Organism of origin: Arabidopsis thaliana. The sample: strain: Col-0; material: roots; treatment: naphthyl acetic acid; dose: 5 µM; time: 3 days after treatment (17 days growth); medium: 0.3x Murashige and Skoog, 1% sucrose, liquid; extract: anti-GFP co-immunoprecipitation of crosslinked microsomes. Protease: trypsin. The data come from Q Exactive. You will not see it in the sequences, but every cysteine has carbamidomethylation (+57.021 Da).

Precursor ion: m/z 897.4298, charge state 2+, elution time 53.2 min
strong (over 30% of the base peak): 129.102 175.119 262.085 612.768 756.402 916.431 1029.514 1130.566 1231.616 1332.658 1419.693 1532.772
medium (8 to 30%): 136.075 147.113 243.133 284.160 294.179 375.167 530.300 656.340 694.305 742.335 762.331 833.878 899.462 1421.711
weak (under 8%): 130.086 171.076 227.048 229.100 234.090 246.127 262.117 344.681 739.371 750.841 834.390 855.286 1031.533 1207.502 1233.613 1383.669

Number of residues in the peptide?
15 amino acid residues.

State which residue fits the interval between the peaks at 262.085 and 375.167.
Gap of 113.082 observed, consistent with residue mass 113.084 for leucine or isoleucine (L/I).

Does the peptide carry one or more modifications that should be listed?
Nope.

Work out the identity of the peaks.
175.119 y(1); 530.300 y(4); 756.402 y(6); 916.431 y(7); 1029.514 y(8); 1130.566 y(9); 1231.616 y(10); 1332.658 y(11); 1419.693 y(12); 1532.772 y(13); 262.085 b(2); 375.167 b(3); 739.371 y(6)-NH3; 234.090 a(2); 243.133 internal EL

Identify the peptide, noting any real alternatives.
TCLSTTTICPELNQR
ID confidence: secure, 99%
Could also be: none in contention

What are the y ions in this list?
y1, y4, y6, y7, y8, y9, y10, y11, y12 and y13.

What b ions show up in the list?
b2 and b3.

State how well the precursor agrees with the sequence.
With a calculated m/z of 897.4297, the error comes to +0.2 ppm.

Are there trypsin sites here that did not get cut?
No.